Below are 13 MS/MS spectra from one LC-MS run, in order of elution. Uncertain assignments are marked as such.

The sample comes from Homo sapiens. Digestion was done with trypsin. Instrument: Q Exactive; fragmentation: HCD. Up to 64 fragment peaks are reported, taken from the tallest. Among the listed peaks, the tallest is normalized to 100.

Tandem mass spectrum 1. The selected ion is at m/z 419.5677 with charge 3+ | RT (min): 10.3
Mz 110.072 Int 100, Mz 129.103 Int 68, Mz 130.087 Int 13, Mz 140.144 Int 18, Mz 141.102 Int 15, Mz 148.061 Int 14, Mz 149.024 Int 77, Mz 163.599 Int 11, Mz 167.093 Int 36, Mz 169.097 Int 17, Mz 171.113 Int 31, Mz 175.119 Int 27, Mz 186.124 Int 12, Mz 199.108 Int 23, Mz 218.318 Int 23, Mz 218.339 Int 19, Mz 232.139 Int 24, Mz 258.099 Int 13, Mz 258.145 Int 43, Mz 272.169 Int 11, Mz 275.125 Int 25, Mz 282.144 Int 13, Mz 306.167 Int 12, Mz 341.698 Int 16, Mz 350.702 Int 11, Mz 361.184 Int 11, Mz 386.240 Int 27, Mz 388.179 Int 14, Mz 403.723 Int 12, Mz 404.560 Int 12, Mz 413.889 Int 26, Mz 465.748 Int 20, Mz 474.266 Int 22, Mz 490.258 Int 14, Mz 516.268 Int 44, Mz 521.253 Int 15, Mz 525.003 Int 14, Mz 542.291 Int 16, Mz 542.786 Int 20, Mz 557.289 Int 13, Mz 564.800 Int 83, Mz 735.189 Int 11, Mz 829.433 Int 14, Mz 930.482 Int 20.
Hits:
1. KPTTEEK(cam)KPAA, uncertain, 40%
2. KPTTEE(cam)KKPAA, outside chance, 30%
3. something unlisted, outside chance, 30%
Peak assignments for the leading candidate:
- 258.145: y3+
- 341.698: y6-H2O++
- 350.702: y6++
- 386.240: y4+
- 413.889: precursor-NH3+++
- 465.748: y8++
- 516.268: y9++
- 557.289: b5+
- 564.800: y10++
- 829.433: y7+
- 930.482: y8+

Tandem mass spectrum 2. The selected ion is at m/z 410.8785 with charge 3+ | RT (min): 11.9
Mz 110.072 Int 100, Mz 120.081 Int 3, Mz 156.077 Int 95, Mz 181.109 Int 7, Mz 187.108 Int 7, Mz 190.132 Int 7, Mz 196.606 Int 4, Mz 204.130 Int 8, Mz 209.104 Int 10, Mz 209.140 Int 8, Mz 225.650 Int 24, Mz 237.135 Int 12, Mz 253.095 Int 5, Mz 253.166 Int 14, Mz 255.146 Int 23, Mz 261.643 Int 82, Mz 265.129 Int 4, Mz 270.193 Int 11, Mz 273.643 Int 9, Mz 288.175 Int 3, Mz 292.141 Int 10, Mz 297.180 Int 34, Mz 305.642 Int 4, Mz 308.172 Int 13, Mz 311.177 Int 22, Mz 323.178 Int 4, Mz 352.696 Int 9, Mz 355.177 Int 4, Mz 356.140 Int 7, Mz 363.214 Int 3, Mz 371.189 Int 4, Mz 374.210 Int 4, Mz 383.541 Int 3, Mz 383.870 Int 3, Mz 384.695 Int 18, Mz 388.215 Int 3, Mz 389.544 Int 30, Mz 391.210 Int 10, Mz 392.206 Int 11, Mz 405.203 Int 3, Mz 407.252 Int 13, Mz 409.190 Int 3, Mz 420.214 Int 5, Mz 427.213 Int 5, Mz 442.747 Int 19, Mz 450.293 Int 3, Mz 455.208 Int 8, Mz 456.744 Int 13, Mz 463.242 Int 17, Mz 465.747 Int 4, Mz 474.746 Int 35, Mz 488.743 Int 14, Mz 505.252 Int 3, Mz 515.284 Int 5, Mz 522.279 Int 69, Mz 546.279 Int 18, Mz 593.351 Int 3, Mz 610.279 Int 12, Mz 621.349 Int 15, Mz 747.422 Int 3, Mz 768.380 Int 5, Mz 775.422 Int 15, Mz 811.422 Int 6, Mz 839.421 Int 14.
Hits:
1. LRHDVM(ox)AHVH, secure, 99%
Backbone bonds with an ion: 8 of 9 | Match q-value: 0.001 | Organism: Homo sapiens
Peak assignments:
- 110.072: immonium H
- 156.077: y1+
- 181.109: AH-CO internal
- 196.606: y3++
- 204.130: b3++
- 209.104: AH internal
- 237.135: y2-H2O+
- 253.095: HD internal
- 253.166: b2-NH3+
- 255.146: y2+
- 261.643: b4++
- 270.193: b2+
- 273.643: y5-CH4SO++
- 305.642: y5++
- 308.172: AHV internal
- 311.177: b5++
- 323.178: y6-CH4SO++
- 355.177: y6++
- 356.140: M(ox)AH internal
- 384.695: b6++
- 389.544: precursor-CH4SO+++
- 392.206: y3+
- 405.203: precursor-NH3+++
- 407.252: b3+
- 420.214: b7++
- 455.208: VM(ox)AH internal
- 463.242: y4+
- 488.743: b8++
- 505.252: b4-NH3+
- 522.279: b4+
- 546.279: y5-CH4SO+
- 593.351: a5+
- 610.279: y5+
- 621.349: b5+
- 768.380: b6+
- 775.422: b7-CH4SO+
- 811.422: a7+
- 839.421: b7+

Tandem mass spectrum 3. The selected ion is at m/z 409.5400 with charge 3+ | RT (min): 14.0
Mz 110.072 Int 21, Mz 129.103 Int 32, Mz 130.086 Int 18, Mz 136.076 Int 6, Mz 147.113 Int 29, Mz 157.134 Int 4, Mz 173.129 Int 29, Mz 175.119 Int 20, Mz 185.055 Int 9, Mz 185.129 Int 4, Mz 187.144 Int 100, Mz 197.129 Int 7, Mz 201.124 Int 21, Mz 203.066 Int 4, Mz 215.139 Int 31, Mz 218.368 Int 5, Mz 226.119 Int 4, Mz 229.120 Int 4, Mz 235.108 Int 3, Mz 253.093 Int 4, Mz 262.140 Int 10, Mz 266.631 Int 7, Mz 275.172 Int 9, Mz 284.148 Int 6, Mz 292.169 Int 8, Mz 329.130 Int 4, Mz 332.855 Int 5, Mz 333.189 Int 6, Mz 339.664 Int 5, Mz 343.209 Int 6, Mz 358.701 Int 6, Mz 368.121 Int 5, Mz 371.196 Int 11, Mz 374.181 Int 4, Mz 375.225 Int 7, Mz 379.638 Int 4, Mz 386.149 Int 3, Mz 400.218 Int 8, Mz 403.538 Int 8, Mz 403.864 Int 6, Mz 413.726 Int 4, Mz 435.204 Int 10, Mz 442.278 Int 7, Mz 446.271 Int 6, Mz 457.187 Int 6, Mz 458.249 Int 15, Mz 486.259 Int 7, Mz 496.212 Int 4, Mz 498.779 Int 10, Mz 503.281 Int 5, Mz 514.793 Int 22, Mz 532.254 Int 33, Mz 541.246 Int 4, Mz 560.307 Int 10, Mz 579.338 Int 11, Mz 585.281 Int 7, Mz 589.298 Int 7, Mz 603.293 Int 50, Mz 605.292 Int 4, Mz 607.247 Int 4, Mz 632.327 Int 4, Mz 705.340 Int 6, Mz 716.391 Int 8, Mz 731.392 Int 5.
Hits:
1. DDHKVEQLDK, secure, 99%
Backbone bonds with an ion: 9 of 9 | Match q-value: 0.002 | Organism: Homo sapiens
Peak assignments:
- 110.072: immonium H
- 129.103: y1-H2O+
- 130.086: y1-NH3+
- 147.113: y1+
- 203.066: a2+
- 262.140: y2+
- 332.855: y8+++
- 333.189: y8+++ isotope
- 368.121: b3+
- 371.196: y9+++
- 375.225: y3+
- 403.538: precursor-H2O+++
- 403.864: precursor-NH3+++
- 486.259: y4-NH3+
- 496.212: b4+
- 498.779: y8++
- 503.281: y4+
- 632.327: y5+
- 731.392: y6+

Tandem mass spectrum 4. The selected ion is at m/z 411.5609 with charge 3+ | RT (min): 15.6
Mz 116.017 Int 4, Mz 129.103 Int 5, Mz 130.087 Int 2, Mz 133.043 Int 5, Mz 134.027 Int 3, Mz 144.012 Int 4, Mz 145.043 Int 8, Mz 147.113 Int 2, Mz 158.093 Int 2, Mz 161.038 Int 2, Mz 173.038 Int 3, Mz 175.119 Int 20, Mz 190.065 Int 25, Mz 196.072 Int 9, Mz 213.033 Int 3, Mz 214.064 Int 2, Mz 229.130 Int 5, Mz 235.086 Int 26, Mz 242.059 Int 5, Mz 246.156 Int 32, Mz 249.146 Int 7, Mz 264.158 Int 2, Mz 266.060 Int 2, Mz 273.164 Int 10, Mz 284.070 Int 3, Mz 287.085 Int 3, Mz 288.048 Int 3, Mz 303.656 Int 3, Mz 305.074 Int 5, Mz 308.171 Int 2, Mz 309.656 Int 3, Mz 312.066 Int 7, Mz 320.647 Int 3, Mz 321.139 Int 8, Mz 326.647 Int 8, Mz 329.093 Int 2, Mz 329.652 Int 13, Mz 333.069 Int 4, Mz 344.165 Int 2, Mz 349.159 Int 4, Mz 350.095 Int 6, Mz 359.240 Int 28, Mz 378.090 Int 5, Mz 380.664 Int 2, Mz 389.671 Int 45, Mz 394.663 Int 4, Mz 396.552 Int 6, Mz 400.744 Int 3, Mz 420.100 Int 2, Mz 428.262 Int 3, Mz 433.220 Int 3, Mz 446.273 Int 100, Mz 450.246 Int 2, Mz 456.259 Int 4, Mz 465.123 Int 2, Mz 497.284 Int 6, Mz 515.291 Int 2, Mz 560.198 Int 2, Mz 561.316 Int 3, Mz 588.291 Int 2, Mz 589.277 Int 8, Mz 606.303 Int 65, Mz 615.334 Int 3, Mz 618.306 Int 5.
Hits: no peptide assigned

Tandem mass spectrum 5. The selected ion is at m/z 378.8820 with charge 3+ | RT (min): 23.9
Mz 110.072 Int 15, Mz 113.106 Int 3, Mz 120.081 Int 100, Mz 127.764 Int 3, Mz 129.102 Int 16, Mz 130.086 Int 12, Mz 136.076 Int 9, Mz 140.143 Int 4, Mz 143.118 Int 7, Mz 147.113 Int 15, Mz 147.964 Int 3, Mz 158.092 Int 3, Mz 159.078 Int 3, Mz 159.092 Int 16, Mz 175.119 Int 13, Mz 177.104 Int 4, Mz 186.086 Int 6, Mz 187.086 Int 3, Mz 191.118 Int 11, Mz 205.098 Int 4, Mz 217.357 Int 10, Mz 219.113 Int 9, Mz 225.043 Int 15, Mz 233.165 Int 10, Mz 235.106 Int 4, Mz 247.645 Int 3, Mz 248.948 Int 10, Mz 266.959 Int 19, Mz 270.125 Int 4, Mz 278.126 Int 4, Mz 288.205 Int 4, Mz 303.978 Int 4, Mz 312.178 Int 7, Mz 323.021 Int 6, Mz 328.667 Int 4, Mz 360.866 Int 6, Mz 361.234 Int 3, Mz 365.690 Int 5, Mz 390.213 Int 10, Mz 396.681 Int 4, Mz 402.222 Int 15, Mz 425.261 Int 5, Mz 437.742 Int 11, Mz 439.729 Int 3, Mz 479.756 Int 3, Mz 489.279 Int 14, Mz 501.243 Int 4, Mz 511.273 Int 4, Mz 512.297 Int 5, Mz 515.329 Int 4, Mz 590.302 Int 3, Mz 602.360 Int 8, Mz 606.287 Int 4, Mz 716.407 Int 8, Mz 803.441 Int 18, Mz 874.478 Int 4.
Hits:
1. IFASNLK(cam)ER, uncertain, 45%
2. IFASNLKE(cam)R, outside chance, 30%
3. something unlisted, outside chance, 25%
Peak assignments for the leading candidate:
- 120.081: immonium F
- 158.092: y1-NH3+
- 159.078: AS internal
- 175.119: y1+
- 191.118: FA-CO internal
- 219.113: FA internal
- 233.165: a2+
- 402.222: y6++
- 437.742: y7++
- 489.279: y3+
- 511.273: y8++
- 602.360: y4+
- 716.407: y5+
- 803.441: y6+
- 874.478: y7+

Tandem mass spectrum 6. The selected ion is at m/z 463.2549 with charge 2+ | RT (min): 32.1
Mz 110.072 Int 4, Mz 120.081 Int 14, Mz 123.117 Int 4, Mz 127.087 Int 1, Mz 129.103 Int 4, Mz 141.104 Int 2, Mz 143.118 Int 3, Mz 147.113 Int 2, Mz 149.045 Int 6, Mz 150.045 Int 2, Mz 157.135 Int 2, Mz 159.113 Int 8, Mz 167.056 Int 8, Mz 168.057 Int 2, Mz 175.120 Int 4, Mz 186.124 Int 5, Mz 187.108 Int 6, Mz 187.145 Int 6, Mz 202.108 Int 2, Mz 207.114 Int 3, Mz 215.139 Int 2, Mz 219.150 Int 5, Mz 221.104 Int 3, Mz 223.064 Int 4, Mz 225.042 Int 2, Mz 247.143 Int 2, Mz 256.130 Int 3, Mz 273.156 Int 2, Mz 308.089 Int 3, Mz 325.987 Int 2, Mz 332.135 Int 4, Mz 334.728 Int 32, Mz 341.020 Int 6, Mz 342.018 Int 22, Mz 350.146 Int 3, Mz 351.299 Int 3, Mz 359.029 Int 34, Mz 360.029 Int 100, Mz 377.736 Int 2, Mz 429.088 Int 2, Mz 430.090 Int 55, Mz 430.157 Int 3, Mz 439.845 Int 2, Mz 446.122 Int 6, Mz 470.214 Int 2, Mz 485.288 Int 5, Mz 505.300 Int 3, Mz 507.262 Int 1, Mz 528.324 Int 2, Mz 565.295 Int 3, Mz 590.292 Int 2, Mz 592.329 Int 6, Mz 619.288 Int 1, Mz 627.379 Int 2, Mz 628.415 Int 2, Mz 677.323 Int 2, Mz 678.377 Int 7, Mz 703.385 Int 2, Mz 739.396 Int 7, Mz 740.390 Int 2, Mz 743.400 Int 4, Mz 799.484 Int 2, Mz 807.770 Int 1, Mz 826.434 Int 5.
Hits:
1. VSFSK(cam)STI, uncertain, 40%
2. something unlisted, uncertain, 60%
Peak assignments:
- 120.081: immonium F
- 159.113: a2+
- 187.108: b2+
- 215.139: y2-H2O+
- 505.300: y4+
- 592.329: y5+
- 739.396: y6+
- 826.434: y7+

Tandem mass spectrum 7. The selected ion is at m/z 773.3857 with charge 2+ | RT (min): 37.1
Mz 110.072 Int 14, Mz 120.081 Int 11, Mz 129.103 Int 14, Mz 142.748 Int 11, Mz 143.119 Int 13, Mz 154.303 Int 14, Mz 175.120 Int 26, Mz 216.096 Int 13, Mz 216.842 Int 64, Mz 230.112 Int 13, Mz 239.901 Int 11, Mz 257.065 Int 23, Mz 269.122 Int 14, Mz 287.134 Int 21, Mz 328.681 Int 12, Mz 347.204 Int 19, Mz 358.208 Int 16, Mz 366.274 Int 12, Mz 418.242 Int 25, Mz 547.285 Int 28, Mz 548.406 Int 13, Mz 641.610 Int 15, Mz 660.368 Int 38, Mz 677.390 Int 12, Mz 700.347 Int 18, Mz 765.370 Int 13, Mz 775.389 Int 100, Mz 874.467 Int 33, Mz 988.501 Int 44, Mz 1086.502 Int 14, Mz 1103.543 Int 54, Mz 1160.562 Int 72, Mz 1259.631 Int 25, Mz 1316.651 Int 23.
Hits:
1. AGTGVD(cam)NVDLEAATR, favoured, 65%
2. (cam)-AGTGVDNVDLEAATR, outside chance, 5%
3. something unlisted, outside chance, 30%
Peak assignments for the leading candidate:
- 175.120: y1+
- 216.096: GTG internal
- 230.112: b3+
- 269.122: b4-H2O+
- 287.134: b4+
- 347.204: y3+
- 418.242: y4+
- 547.285: y5+
- 660.368: y6+
- 700.347: y13-H2O++
- 775.389: y7+
- 874.467: y8+
- 988.501: y9+
- 1160.562: y10+
- 1259.631: y11+
- 1316.651: y12+

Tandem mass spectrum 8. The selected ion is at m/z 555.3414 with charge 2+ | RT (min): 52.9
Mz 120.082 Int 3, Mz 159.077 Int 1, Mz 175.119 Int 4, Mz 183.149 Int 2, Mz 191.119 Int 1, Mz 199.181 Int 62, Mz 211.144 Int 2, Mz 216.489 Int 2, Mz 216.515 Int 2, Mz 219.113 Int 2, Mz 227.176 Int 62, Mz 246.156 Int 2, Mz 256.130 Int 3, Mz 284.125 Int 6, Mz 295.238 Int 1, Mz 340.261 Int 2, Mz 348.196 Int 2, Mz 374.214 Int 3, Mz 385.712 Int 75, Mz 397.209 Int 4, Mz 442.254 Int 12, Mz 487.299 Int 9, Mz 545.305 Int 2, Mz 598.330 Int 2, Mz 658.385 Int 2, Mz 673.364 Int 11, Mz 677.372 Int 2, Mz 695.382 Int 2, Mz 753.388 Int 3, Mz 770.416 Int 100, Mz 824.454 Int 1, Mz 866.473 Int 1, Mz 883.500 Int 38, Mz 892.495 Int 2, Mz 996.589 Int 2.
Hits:
1. LILPE(cam)LQAR, probable, 90%
Backbone bonds with an ion: 8 of 8 | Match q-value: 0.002 | Organism: Homo sapiens
Peak assignments:
- 175.119: y1+
- 183.149: LP-CO internal
- 199.181: a2+
- 211.144: LP internal
- 227.176: b2+
- 246.156: y2+
- 256.130: PE(cam)-CO internal
- 284.125: PE(cam) internal
- 340.261: b3+
- 374.214: y3+
- 385.712: y6++
- 397.209: LPE(cam) internal
- 442.254: y7++
- 487.299: y4+
- 673.364: y5+
- 753.388: y6-NH3+
- 770.416: y6+
- 866.473: y7-NH3+
- 883.500: y7+
- 996.589: y8+

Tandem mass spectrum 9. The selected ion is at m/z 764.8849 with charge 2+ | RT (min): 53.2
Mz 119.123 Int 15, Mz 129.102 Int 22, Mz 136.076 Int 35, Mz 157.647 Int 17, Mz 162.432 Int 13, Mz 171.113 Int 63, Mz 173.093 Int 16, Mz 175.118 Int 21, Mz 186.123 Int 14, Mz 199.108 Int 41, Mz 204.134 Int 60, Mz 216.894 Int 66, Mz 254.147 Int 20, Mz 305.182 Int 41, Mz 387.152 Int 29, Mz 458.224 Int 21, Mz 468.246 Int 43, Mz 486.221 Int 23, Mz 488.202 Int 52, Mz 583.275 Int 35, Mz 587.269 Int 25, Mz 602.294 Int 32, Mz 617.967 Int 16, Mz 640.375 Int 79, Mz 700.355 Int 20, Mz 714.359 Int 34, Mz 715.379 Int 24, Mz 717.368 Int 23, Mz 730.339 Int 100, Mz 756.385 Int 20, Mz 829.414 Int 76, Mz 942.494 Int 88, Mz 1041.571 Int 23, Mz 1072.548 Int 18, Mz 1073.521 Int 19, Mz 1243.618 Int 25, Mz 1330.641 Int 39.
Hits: no reliable match

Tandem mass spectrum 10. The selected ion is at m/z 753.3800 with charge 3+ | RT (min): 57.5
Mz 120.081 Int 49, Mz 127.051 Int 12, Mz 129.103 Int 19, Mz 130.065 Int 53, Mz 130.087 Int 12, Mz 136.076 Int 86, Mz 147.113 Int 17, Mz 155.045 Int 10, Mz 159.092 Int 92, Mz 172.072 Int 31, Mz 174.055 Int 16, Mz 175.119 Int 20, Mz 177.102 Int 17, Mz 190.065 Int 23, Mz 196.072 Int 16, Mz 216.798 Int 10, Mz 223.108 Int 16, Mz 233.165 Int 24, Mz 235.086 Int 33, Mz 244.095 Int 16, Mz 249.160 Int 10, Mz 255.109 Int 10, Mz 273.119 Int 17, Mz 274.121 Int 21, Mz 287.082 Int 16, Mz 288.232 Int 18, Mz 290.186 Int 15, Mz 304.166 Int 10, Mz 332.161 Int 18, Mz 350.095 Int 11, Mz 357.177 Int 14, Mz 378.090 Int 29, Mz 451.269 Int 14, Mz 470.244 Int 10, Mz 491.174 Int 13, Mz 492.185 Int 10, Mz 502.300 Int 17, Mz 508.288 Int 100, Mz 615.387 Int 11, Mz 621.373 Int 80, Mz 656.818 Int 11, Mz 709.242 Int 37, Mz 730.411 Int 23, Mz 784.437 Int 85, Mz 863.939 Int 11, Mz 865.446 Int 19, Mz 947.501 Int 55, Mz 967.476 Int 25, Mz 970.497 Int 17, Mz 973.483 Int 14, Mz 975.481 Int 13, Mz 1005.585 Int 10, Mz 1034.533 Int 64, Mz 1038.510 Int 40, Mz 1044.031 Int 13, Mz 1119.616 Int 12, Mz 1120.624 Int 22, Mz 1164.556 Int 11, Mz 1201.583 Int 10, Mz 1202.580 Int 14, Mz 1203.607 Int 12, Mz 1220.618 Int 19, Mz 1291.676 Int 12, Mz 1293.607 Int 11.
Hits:
1. GNFNVAH(cam)GLAWSYYIGYLR, favoured, 70%
2. something unlisted, outside chance, 30%
Peak assignments:
- 120.081: immonium F
- 136.076: immonium Y
- 155.045: b2-NH3+
- 159.092: immonium W
- 172.072: b2+
- 175.119: y1+
- 274.121: WS internal
- 451.269: y3+
- 508.288: y4+
- 621.373: y5+
- 784.437: y6+
- 863.939: y14++
- 947.501: y7+
- 967.476: b9+
- 970.497: y16++
- 1034.533: y8+
- 1038.510: b10+
- 1044.031: y17++
- 1220.618: y9+
- 1293.607: b12-H2O+

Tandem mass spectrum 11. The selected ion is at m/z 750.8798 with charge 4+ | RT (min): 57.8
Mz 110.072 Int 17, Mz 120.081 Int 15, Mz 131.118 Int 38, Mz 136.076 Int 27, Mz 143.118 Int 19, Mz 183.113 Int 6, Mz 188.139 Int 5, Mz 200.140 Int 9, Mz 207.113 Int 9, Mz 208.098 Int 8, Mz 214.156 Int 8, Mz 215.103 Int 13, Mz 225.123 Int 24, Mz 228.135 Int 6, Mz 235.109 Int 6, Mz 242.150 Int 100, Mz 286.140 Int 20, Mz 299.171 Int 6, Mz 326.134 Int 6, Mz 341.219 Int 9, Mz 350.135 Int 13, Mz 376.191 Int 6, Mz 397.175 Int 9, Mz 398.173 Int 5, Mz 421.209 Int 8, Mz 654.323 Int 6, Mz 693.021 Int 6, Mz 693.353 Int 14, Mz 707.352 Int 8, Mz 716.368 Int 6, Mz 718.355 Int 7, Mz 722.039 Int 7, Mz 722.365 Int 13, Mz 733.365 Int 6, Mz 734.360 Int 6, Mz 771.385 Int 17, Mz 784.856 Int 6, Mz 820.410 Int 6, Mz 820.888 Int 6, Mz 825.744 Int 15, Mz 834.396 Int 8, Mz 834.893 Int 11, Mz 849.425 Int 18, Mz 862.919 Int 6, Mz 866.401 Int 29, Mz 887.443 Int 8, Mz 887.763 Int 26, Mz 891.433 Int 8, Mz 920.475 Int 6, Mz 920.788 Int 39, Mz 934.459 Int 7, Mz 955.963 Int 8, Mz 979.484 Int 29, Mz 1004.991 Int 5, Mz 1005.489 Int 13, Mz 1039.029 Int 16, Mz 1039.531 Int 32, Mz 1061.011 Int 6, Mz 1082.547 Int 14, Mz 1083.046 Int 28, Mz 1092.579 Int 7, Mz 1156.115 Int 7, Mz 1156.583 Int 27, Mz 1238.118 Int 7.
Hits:
1. IQVDAYFSPIHSQLDH(cam)LLDPSSFTGR, outside chance, 15%
2. IQVDAYFSPIH(cam)SQLDHLLDPSSFTGR, outside chance, 15%
3. IQVDAYFSPIHSQLD(cam)HLLDPSSFTGR, outside chance, 5%
4. something unlisted, favoured, 65%
Peak assignments for the leading candidate:
- 110.072: immonium H
- 120.081: immonium F
- 136.076: immonium Y
- 200.140: QV-CO internal
- 207.113: AY-CO internal
- 214.156: a2+
- 215.103: VD internal
- 225.123: b2-NH3+
- 228.135: QV internal
- 235.109: AY internal
- 242.150: b2+
- 286.140: VDA internal
- 341.219: b3+
- 350.135: DAY internal
- 376.191: y7++
- 398.173: YFS internal
- 654.323: y6+
- 693.021: y18+++
- 693.353: y18+++ isotope
- 722.039: y19+++
- 733.365: y7-H2O+
- 866.401: y8+
- 979.484: y9+
- 1039.029: y18++
- 1039.531: y18++ isotope
- 1082.547: y19++
- 1083.046: y19++ isotope
- 1092.579: y10+

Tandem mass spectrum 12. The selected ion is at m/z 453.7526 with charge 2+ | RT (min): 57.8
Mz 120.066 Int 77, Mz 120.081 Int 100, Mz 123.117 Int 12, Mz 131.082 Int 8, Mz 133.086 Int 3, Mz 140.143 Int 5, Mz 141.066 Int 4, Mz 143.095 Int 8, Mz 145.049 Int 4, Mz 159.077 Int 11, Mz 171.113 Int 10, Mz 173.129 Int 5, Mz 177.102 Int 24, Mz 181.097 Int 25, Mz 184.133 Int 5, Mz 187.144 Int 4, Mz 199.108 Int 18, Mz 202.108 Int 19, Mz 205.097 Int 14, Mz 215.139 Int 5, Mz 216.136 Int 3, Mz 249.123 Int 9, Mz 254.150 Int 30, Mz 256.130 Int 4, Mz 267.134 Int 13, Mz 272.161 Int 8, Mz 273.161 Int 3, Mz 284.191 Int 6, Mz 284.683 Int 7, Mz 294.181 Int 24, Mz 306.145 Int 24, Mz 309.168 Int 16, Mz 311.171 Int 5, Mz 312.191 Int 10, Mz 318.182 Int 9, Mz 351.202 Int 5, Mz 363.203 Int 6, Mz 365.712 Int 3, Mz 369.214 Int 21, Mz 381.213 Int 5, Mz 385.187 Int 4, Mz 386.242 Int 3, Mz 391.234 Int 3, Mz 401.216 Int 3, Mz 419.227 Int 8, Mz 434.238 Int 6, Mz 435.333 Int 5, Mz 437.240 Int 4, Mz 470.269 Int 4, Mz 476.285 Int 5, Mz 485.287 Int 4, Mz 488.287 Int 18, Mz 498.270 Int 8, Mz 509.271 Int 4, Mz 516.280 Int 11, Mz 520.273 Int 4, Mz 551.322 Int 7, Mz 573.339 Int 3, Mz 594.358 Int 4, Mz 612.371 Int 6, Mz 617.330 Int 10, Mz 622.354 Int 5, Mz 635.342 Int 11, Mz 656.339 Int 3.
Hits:
1. ASLPTLGFT, secure, 99%
Backbone bonds with an ion: 6 of 8 | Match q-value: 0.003 | Organism: Homo sapiens
Peak assignments:
- 120.066: y1+
- 120.081: immonium F
- 131.082: a2+
- 141.066: b2-H2O+
- 159.077: b2+
- 171.113: LG internal
- 177.102: GF-CO internal
- 181.097: PT-H2O internal
- 187.144: TL-CO internal
- 199.108: PT internal
- 205.097: GF internal
- 215.139: TL internal
- 249.123: y2-H2O+
- 254.150: b3-H2O+
- 267.134: y2+
- 272.161: b3+
- 294.181: LPT-H2O internal
- 306.145: y3-H2O+
- 312.191: LPT internal
- 318.182: LGF internal
- 351.202: b4-H2O+
- 369.214: b4+
- 419.227: y4-H2O+
- 437.240: y4+
- 516.280: PTLGF internal
- 520.273: y5-H2O+
- 617.330: y6-H2O+
- 622.354: b7-H2O+
- 635.342: y6+

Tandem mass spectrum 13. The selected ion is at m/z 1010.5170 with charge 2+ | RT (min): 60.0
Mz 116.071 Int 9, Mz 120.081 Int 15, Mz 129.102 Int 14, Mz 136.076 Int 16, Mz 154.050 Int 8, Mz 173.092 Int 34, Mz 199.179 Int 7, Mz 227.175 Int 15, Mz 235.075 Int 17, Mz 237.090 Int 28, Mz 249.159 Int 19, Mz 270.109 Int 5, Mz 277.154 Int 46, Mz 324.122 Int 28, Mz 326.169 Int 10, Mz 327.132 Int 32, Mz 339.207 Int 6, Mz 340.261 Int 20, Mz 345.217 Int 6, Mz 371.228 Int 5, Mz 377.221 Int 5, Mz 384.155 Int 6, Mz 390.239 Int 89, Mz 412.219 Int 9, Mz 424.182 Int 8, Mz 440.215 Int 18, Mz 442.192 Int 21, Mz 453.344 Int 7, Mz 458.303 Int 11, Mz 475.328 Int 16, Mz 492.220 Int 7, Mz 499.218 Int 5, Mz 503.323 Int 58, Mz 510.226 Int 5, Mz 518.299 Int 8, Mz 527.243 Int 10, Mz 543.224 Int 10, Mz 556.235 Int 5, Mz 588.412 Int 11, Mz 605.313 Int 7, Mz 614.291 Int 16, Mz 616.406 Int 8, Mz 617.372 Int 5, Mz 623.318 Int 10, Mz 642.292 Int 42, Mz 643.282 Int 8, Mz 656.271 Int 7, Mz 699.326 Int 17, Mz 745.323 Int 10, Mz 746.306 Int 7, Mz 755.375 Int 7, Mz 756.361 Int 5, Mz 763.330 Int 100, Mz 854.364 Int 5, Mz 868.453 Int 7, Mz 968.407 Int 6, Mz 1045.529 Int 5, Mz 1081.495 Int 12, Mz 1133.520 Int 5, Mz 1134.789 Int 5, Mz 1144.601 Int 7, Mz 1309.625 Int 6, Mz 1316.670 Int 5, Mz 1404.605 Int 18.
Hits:
1. LYILLPLDC(cam)GVPDNLSM(ox)A, probable, 90%
Backbone bonds with an ion: 7 of 17 | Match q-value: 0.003 | Organism: Homo sapiens
Peak assignments:
- 136.076: immonium Y
- 173.092: y2-CH4SO+
- 199.179: IL-CO internal
- 227.175: IL internal
- 235.075: SM(ox) internal
- 237.090: y2+
- 249.159: a2+
- 277.154: b2+
- 324.122: y3+
- 326.169: PLD internal
- 327.132: PDN internal
- 340.261: ILL internal
- 390.239: b3+
- 440.215: PDNL internal
- 475.328: a4+
- 503.323: b4+
- 527.243: PDNLS internal
- 543.224: PLDC(cam)G internal
- 588.412: a5+
- 616.406: b5+
- 642.292: PLDC(cam)GV internal
- 699.326: y7-CH4SO+
- 745.323: y7-H2O+
- 746.306: y7-NH3+
- 763.330: y7+
- 1404.605: y13+